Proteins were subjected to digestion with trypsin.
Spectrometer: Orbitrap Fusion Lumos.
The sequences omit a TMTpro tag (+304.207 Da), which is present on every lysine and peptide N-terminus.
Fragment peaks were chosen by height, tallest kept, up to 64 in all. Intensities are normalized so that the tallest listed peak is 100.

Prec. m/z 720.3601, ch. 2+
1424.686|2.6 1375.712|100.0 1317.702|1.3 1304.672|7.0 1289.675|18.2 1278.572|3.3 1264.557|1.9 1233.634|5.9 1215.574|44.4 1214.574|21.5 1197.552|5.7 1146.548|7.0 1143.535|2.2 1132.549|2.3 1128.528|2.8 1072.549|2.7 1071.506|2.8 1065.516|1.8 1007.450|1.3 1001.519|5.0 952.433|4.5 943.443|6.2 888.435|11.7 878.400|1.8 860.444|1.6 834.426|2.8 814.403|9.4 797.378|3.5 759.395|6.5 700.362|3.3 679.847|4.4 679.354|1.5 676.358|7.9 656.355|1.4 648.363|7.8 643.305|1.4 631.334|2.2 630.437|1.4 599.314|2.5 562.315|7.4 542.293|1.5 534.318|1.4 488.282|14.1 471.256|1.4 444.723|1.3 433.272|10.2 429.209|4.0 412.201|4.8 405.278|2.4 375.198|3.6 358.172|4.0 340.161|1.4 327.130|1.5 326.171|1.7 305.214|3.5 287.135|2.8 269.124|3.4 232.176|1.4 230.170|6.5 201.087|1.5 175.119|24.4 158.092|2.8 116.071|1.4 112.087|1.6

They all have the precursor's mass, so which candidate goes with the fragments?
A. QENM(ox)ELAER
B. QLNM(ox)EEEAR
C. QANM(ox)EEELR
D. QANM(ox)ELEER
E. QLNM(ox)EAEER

QENM(ox)ELAER, candidate A. Matched fragment ions of the b and y series: 10 for A, 5 for B, 3 for C, 3 for D and 3 for E.

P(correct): 99%
Explained peaks:
175.119  y(1)
375.198  y(3)
488.282  y(4)
878.400  y(7)
1007.450  y(8)
433.272  b(1)
562.315  b(2)
676.358  b(3)
952.433  b(5)
1065.516  b(6)
158.092  y(1)-NH3
287.135  y(2)-NH3
358.172  y(3)-NH3
471.256  y(4)-NH3
599.314  y(5)-H2O
700.362  y(6)-CH4SO
814.403  y(7)-CH4SO
943.443  y(8)-CH4SO
759.395  b(4)-CH4SO
888.435  b(5)-CH4SO
1001.519  b(6)-CH4SO
405.278  a(1)
534.318  a(2)
648.363  a(3)
112.087  immonium R-NH3
305.214  whole tag